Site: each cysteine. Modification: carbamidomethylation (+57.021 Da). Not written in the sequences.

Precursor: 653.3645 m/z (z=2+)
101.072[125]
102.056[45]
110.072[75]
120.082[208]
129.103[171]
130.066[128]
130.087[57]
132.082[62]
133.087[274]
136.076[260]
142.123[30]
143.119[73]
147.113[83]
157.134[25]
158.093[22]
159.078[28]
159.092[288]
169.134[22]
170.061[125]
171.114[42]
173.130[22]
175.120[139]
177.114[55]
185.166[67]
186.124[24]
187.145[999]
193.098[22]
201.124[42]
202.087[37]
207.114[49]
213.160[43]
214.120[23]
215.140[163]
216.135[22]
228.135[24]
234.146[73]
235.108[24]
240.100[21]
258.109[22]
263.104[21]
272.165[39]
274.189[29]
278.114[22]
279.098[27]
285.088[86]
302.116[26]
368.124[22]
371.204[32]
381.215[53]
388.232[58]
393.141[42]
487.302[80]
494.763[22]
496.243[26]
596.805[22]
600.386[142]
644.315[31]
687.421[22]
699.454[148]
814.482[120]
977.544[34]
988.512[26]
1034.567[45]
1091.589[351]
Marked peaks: 175.120: y1 +R; 274.189: y2 +V; 388.232: y3 +N; 487.302: y4 +V; 600.386: y5 +L; 699.454: y6 +V; 814.482: y7 +D; 977.544: y8 +Y; 1034.567: y9 +G; 1091.589: y10 +G; 215.140: b2 +TL; 272.165: b3 +G; 158.093: y1-NH3; 371.204: y3-NH3; 187.145: a2; 143.119: internal-LG-CO; 171.114: internal-LG; 185.166: internal-VL-CO; 186.124: internal-VN-CO; 213.160: internal-VL; 214.120: internal-VN; 228.135: internal-LGG; 278.114: internal-GGY; 279.098: internal-YD; 393.141: internal-GGYD; 136.076: Y immonium
ID: TLGGYDVLVNVR
Posterior probability: 0.99
PTMs: none
Formula: C58H96N16O18
Mass error: +4.3 ppm
Bond coverage: 10 of 11
Organism: Kuenenia stuttgartiensis

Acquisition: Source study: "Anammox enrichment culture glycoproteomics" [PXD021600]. Species listed for the study: Candidatus Kuenenia stuttgartensis and Candidatus Brocadia sapporoensis. The protease used was trypsin. Setup: Q Exactive, HCD.